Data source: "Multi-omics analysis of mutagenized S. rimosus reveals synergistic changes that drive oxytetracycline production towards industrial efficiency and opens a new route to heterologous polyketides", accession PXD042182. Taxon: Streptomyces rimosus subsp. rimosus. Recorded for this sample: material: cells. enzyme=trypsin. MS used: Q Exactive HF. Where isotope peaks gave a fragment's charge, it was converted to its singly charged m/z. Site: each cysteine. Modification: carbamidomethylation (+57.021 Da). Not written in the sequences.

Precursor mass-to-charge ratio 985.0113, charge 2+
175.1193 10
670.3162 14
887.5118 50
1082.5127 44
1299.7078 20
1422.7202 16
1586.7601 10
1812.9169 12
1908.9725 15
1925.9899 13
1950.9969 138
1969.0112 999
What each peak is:
y(1): 175.12
b(6): 670.32
y(8): 887.51
b(10): 1082.51
y(12): 1299.71
b(13): 1422.72
y(17): 1812.92
precursor: 1969.01
Possible peptides: {"RPGETEPVTDVQIPFAGR": "90%"}
PTMs: none; Formula: C86H137N25O28; Mass error: +0.8 ppm; Backbone bonds with an ion: 5 of 17; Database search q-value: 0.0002; Protein match: Methanesulfonate monooxygenase (msuD2, A0ABY3ZEX7); Position in protein: 364-381; Precursor neutral mass: 1968.008 Da